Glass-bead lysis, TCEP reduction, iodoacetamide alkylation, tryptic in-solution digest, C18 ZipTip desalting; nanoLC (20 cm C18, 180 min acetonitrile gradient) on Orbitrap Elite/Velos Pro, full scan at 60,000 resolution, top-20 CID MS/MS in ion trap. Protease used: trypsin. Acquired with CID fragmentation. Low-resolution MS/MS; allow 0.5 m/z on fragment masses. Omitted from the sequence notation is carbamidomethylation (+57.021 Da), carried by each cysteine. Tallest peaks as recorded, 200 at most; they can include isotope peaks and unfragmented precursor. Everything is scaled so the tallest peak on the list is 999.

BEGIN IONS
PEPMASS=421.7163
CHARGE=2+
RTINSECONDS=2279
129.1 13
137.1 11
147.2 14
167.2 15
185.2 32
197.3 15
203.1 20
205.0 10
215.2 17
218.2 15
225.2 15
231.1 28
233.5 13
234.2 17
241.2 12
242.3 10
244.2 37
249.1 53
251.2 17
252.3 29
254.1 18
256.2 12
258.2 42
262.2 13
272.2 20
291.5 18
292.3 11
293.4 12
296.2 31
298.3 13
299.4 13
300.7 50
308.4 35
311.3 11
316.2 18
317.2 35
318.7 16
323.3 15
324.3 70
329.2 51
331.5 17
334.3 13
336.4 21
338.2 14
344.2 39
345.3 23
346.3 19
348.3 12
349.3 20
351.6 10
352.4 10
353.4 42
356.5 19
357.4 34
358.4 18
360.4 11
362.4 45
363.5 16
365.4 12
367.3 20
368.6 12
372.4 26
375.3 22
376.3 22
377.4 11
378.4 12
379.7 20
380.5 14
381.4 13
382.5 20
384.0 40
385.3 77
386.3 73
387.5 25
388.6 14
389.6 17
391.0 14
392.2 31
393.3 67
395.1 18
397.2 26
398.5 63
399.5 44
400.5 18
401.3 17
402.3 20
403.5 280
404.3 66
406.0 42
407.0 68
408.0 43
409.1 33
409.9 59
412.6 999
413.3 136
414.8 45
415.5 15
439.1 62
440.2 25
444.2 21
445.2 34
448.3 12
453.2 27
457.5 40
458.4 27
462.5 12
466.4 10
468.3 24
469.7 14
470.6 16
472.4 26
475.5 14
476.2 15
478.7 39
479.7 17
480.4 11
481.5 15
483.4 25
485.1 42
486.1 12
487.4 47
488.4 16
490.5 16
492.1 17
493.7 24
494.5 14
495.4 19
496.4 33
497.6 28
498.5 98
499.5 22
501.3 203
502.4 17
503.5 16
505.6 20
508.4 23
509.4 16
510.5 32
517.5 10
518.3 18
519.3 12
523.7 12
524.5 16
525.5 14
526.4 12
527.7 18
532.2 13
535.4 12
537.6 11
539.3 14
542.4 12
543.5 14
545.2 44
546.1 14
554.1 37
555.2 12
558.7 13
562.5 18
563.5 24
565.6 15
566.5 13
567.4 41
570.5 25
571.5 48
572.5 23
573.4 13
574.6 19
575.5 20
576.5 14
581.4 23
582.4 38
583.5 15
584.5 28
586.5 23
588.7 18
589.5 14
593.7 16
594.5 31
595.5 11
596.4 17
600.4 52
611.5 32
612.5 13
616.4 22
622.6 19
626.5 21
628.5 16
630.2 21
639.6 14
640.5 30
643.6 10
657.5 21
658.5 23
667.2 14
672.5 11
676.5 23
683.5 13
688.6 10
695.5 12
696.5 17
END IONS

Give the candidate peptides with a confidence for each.
EIVNDSR(+10)
Assignment confidence: 98%

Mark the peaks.
185.2: y1, 272.2: y2, 324.3: b3-H2O, 412.6: precursor-H2O(2+), 501.3: y4, 502.4: y4 isotope, 600.4: y5

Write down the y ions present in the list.
y1, y2, y4 and y5.

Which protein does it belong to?
Inositol-1-monophosphatase family protein (NWMN_0973, A0A0H3K837), residues 170 to 176.